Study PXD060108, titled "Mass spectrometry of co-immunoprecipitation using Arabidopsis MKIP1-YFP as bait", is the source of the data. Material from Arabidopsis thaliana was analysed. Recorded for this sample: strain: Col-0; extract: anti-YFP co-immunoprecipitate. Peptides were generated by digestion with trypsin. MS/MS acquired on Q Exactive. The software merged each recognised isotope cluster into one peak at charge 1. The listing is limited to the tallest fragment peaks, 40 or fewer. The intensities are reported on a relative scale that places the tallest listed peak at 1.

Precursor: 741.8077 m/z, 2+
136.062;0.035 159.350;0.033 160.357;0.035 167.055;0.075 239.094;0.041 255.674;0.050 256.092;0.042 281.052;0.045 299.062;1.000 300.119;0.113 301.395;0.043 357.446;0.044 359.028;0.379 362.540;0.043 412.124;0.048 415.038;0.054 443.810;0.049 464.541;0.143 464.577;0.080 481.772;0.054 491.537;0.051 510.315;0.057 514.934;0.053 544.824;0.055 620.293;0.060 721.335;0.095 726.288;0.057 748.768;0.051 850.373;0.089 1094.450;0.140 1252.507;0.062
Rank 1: ETSADEETSQEEK [0.90]
PTMs: none; Elemental formula: C57H91N15O31; Theoretical neutral mass: 1481.6005 Da; Precursor mass error: +0.2 ppm; Explained intensity: 18%; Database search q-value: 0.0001; From protein: RRM domain-containing protein (AXX17_At2g31980, A0A178W0G5); Organism: Arabidopsis thaliana; Neutral mass: 1481.601 Da; Order not fixed by the main ion series: E1-T2, S3-A4, D5-E6, S9-K13
Interpreted peaks:
m/z 620.29: y5+
m/z 721.34: y6+
m/z 850.37: y7+
m/z 1094.45: y9+
m/z 1252.51: y11+
m/z 300.12: b3-H2O+